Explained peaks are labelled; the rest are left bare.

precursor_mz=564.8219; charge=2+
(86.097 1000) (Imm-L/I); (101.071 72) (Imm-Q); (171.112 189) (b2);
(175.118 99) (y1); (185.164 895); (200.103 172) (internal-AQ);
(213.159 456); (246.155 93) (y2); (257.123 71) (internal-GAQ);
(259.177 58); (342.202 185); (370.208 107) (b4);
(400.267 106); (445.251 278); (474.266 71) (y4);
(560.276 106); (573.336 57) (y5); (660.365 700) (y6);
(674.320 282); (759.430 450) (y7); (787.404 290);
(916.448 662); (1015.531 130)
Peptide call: LGAQVSVVEAR 0.99
Modifications: none
Calculated mass: 1127.6299 Da
Precursor mass error: -0.6 ppm
Bonds covered: 7 of 10
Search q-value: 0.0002
Neutral mass: 1127.629 Da
Residues the ladder does not order: L1-G2, A3-Q4, V8-E9
Probable second peptide in the scan: IVELNDGGVGR (2+), giving 213.159 = b2; 342.202 = b3; 445.251 = y5; 560.276 = y6; 674.320 = y7; 787.404 = y8; 916.448 = y9

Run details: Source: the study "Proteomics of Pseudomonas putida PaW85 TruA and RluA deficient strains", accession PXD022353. In terms of species, the sample is from Pseudomonas putida KT2440. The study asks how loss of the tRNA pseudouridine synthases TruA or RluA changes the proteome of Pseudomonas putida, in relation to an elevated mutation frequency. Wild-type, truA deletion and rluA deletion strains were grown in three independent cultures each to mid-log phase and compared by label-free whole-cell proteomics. Protein cleavage by trypsin. The mass spectrometer used for acquisition was LTQ Orbitrap XL.